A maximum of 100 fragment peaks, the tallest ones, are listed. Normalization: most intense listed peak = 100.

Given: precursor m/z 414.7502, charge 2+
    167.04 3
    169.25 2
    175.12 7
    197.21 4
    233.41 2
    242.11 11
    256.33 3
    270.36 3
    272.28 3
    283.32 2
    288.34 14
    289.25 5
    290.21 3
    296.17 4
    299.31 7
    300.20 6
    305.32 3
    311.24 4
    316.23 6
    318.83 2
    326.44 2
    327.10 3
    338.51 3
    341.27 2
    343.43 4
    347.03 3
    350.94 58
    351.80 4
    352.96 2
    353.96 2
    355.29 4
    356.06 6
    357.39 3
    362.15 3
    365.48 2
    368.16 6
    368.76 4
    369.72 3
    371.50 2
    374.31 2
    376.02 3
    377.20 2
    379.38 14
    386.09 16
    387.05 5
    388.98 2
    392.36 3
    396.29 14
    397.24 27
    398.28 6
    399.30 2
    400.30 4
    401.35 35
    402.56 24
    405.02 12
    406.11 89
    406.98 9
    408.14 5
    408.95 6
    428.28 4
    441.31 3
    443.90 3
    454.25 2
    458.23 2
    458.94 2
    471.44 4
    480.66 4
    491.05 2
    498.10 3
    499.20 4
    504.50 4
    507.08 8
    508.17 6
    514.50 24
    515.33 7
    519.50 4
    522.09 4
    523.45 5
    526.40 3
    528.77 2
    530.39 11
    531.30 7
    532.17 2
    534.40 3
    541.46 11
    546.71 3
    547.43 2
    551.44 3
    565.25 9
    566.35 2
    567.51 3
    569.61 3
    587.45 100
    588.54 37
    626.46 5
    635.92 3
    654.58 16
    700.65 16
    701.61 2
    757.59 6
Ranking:
- AGLGEILR, probability 0.99
Elemental formula: C36H65N11O11 | Backbone bonds with an ion: 7 of 7 | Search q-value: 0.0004 | Observed mass: 827.486 Da | Order not fixed by the main ion series: none
Assignments: {"242.11": "b3", "288.34": "y2", "299.31": "b4", "350.94": "y6++", "379.38": "y7++", "401.35": "y3", "406.11": "prec-H2O++", "428.28": "b5", "530.39": "y4", "541.46": "b6", "587.45": "y5", "588.54": "y5 iso1", "654.58": "b7", "700.65": "y6", "701.61": "y6 iso1", "757.59": "y7"}

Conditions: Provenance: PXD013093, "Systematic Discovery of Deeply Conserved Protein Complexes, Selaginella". Source species: Selaginella moellendorffii. Recorded for this sample: run type: fraction series; material: green tissue; extract: native protein extract, size exclusion chromatography; fraction: SEC fraction 30. Peptides were generated by digestion with trypsin. Tandem mass spectra were obtained on Orbitrap Fusion Lumos. Expect fragment mass errors of up to 0.5 m/z.